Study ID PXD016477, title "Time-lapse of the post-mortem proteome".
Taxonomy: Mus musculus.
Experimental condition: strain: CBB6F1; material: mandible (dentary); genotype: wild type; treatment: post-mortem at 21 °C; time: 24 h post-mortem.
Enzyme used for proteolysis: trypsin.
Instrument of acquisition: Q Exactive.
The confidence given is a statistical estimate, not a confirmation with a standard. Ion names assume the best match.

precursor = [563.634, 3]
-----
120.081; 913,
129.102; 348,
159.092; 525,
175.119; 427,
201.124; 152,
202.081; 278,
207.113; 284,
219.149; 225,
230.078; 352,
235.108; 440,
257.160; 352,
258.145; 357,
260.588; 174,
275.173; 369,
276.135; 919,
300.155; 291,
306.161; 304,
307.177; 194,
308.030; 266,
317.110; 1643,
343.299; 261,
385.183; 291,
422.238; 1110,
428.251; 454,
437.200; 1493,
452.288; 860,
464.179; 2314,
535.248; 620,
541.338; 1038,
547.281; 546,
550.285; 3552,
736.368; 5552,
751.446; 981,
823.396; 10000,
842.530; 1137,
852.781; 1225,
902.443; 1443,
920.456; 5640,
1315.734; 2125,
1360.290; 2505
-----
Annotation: y1 +R (175.12), y2 +M (306.16), y3 +M (437.20), y4 +I (550.29), y5 +W (736.37), y6 +S (823.40), y7 +P (920.46), y7-H2O (902.44), b4-H2O (452.29), b7-H2O (751.45), a2 (201.12), internal LGE (300.16), internal KLGE (428.25), immonium W (159.09)
Peptide call: EVKLGELPSWIMMR, probability 99%
PTMs: none | Formula: C76H125N19O20S2 | Theoretical neutral mass: 1687.8790 Da | Explained intensity: 61% | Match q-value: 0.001 | Taxon: Mus musculus | Specificity: one end was not made by the enzyme